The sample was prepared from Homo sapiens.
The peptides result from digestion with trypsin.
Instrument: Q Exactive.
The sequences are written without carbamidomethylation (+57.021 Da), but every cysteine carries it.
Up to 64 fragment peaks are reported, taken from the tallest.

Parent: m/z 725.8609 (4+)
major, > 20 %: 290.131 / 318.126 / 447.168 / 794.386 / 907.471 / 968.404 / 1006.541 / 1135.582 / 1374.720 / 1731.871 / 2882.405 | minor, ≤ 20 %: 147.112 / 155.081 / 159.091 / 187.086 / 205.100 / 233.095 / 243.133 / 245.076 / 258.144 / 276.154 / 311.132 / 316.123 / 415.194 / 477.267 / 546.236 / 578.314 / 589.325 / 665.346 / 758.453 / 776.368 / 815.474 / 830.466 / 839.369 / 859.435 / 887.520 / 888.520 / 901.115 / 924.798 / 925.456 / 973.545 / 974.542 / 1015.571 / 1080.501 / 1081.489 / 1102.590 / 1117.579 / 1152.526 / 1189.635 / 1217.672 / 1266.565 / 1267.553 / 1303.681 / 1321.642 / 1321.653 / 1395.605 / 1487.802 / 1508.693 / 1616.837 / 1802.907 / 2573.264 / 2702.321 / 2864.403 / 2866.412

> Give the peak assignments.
{"y1 +K": 147.112, "y2 +E": 276.154, "y5 +ALE": 589.325, "y8 +GAL": 830.466, "y10 +GK": 1015.571, "y12 +SS": 1189.635, "y13 +N": 1303.681, "y14 +A": 1374.720, "y15 +I": 1487.802, "y16 +E": 1616.837, "y17 +D": 1731.871, "y18 +A": 1802.907, "y24": 2573.264, "y25^3 +Q": 901.115, "y26^3 +A": 924.798, "y2-H2O": 258.144, "b3-NH3": 311.132, "b7-NH3": 839.369, "b8-NH3": 968.404, "b9-H2O": 1080.501, "b9-NH3": 1081.489, "b10-NH3": 1152.526, "b11-H2O": 1266.565, "b11-NH3": 1267.553, "b12-H2O": 1395.605, "b13-H2O": 1508.693}

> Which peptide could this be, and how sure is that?
QAQQERDELADEIANSSGKGALALEEK (prob. 99%)

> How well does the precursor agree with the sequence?
The error is -0.5 ppm relative to the theoretical m/z of 725.8613.

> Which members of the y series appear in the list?
y1, y2, y5, y8, y10, y12, y13, y14, y15, y16, y17, y18, y24, y25 and y26.